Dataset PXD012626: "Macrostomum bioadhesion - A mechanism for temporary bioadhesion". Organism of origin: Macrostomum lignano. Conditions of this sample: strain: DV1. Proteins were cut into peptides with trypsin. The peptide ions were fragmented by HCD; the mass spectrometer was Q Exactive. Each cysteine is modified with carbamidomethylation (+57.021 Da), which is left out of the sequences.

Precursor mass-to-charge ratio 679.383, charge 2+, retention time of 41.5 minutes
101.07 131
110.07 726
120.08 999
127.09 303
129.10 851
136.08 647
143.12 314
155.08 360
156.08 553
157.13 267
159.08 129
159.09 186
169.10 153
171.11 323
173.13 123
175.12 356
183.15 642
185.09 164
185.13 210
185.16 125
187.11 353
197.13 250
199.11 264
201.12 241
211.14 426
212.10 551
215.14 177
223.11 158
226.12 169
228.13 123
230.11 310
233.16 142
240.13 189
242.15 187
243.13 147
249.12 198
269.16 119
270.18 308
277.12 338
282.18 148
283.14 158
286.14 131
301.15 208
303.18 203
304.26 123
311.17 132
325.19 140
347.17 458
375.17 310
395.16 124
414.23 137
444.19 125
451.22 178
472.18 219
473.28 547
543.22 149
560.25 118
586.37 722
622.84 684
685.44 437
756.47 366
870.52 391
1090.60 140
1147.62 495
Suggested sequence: IPGGYNAVLGLGAR, 99%
Modifications: none | Molecular formula: C61H100N18O17 | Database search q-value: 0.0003 | Neutral mass: 1356.751 Da
Fragment assignments: 136.08: immonium Y, 175.12: y1, 183.15: a2, 211.14: b2, 212.10: internal-PGG, 228.13: internal-GLG, 242.15: internal-LGA, 270.18: internal-VLG, 303.18: y3, 325.19: b4, 375.17: internal-PGGY, 473.28: y5, 560.25: internal-PGGYNA, 586.37: y6, 622.84: y13++, 685.44: y7, 756.47: y8, 870.52: y9, 1090.60: y11, 1147.62: y12